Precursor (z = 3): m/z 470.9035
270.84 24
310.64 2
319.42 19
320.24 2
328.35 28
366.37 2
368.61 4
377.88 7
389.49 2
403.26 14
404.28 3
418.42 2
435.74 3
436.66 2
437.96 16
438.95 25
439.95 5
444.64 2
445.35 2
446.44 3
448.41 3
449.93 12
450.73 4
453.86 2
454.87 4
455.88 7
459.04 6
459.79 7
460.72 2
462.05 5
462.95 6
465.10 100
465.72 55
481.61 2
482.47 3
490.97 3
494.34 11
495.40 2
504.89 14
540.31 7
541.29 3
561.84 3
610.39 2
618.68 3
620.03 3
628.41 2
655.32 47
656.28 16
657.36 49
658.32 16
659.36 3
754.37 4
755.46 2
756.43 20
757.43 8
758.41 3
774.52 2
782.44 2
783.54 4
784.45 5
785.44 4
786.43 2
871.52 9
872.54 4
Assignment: (+229.16)-TYYVN(+0.98)HNNR
How sure: 98%
Runners-up: none
Modified residues: a TMT 6/10/11-plex tag on the N-terminus and deamidation on N5 | Precursor error: -0.3 ppm | Intensity explained: 60% | Cleavages seen: 6 of 8 | Protein's organism: Homo sapiens | Residues whose order the peaks leave open: T1-Y2, N8-R9
Marked peaks:
403.26  y(3)
540.31  y(4)
270.84  y(4)++
655.32  y(5)
328.35  y(5)++
754.37  y(6)
494.34  b(2)
657.36  b(3)
756.43  b(4)
871.52  b(5)
504.89  b(6)++
561.84  b(7)++
465.10  p-H2O+++
404.28  y(3) isotope
495.40  b(2) isotope
541.29  y(4) isotope
656.28  y(5) isotope
658.32  b(3) isotope
755.46  y(6) isotope
757.43  b(4) isotope
872.54  b(5) isotope

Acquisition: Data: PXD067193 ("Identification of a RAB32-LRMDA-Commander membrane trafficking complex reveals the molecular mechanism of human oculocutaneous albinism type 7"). Taxon: Homo sapiens. Digestion enzyme: trypsin. Fragment ions were generated by CID. Fragment masses are of low resolution, good to about 0.5 m/z.